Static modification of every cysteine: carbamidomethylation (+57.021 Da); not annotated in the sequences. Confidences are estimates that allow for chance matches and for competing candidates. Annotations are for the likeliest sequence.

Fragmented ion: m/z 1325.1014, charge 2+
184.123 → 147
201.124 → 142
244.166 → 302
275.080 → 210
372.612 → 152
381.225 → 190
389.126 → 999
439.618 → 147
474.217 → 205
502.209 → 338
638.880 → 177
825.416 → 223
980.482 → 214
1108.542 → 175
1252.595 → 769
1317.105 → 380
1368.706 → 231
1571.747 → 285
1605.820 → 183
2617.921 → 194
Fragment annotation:
y2 244.166
b2 275.080
y3 381.225
b3 389.126
b4 502.209
y8 980.482
y9 1108.542
y11 1368.706
First choice: CNNIFGEGEEMFLQGNEIWHPK
Estimated probability: 90%
Molecular formula: C117H169N31O36S2
Explained intensity: 47%
Protein: LIM zinc-binding domain-containing protein (NEMVEDRAFT_v1g164443, A7RZ98)
Residues: 238-259
Organism: Nematostella vectensis

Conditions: Sample from Nematostella vectensis. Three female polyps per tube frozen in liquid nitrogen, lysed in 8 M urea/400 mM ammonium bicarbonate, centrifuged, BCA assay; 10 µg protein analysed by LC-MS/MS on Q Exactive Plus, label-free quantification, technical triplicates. The protein sample was treated with trypsin for digestion. Precursor fragmentation: HCD.